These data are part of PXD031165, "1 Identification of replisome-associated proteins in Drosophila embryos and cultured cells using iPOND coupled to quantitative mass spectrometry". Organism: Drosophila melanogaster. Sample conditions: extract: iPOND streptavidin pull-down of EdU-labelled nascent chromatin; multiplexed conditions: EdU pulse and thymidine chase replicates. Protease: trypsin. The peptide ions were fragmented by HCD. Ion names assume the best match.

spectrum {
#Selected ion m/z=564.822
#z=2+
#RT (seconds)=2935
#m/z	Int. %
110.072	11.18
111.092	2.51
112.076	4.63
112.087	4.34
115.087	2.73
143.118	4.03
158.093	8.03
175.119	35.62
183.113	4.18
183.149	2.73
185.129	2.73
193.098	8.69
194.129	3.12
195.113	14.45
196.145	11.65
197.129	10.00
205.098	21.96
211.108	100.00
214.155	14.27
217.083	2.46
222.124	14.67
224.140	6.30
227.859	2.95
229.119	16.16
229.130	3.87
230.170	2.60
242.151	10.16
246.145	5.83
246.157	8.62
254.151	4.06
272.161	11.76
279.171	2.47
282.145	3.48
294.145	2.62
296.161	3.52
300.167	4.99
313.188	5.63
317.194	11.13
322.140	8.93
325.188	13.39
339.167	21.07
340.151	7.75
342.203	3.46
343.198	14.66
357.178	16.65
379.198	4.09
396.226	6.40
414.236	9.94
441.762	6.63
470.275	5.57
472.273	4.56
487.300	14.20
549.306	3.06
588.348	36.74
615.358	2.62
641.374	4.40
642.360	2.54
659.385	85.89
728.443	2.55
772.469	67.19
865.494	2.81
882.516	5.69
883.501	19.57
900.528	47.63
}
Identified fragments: [(175.12, "y1+"), (246.16, "y2+"), (272.16, "b3+"), (343.20, "b4+"), (414.24, "b5+"), (158.09, "y1-NH3+"), (229.13, "y2-NH3+"), (254.15, "b3-H2O+"), (325.19, "b4-H2O+"), (396.23, "b5-H2O+"), (112.09, "Imm-R-NH3")]
Peptide call: TAVAAATVPTAR
ID confidence: 50%
Other candidates: n/a